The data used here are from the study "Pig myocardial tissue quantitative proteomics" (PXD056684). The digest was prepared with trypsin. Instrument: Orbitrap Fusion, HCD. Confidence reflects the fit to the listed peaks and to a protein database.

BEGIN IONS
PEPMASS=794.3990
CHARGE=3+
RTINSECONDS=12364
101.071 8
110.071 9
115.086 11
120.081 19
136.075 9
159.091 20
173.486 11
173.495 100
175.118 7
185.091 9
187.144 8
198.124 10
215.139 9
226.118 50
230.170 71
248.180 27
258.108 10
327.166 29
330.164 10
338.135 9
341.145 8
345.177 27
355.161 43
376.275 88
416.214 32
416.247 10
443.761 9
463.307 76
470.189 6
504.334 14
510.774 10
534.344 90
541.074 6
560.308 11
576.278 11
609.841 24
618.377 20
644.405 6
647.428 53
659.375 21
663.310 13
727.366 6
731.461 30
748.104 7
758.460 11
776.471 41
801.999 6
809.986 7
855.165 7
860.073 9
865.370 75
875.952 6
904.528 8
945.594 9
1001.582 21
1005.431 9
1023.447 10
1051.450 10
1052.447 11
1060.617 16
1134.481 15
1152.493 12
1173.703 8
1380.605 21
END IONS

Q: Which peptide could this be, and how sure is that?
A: (+229.16)-WC(+57.02)SSDWTLDPQELASK(+229.16), 99%

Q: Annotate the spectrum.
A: y1 = 376.275 | y2 = 463.307 | y3 = 534.344 | y4 = 647.428 | y5 = 776.471 | y6 = 904.528 | y7 = 1001.582 | b1 = 416.247 | b2 = 576.278 | b3 = 663.310 | b5 = 865.370 | b6 = 1051.450 | b7 = 1152.493 | b9 = 1380.605 | y5-H2O = 758.460 | y6-H2O^2 = 443.761 | b7-H2O = 1134.481 | a6 = 1023.447 | TL-CO internal = 187.144 | PQ-CO internal = 198.124 | TL internal = 215.139 | PQ internal = 226.118 | QE internal = 258.108 | TLD internal = 330.164 | DPQ internal = 341.145 | PQE internal = 355.161 | DPQE internal = 470.189 | imm. Q = 101.071 | imm. W = 159.091 | tag ion = 230.170 | b6 iso1 = 1052.447

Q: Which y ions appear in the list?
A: y1, y2, y3, y4, y5, y6 and y7.

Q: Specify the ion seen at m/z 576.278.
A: The peak at m/z 576.278 is the ion b2, which here means the first 2 residues (WC), charge 1+.

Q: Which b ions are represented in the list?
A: b1, b2, b3, b5, b6, b7 and b9.